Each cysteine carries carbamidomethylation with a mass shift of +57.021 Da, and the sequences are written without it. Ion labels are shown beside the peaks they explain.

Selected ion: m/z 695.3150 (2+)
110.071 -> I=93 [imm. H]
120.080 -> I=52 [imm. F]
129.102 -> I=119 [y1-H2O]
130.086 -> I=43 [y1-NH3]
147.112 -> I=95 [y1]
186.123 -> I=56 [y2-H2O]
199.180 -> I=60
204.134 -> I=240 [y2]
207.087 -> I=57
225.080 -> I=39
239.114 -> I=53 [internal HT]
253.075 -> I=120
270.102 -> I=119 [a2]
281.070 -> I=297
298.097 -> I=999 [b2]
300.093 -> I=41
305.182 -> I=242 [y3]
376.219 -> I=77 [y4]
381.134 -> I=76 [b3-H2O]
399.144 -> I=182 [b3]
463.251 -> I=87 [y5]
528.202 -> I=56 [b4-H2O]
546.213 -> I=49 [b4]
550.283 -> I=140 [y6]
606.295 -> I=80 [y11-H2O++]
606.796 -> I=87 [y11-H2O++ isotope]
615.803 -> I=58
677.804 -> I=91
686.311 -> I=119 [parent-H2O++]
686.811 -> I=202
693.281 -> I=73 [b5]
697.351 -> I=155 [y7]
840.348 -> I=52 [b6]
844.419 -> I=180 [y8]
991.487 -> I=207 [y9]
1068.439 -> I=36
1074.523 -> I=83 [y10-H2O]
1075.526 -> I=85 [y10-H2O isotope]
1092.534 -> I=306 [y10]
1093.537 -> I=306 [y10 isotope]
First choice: CHTFFFSSATGK
Estimated confidence: 0.99
Other candidates: none in contention
Modifications: only the fixed ones
Molecular formula: C63H88N16O18S
Calculated monoisotopic mass: 1388.6183 Da
Precursor mass error: -2.1 ppm
Share of listed intensity explained: 82%
Bonds covered: 10 of 11
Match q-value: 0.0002
Neutral mass: 1388.615 Da
Residues the ladder does not order: C1-H2

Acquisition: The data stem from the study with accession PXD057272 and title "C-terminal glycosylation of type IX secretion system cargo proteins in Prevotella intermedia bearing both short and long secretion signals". Origin (species): Prevotella intermedia ATCC 25611 = DSM 20706. Sample conditions: strain: ATCC 25611; medium: brain-heart infusion and tryptic soy broth with hemin, vitamin K and cysteine; time: 24 h growth. enzyme=trypsin. Run on Orbitrap Fusion Lumos, fragmented with HCD.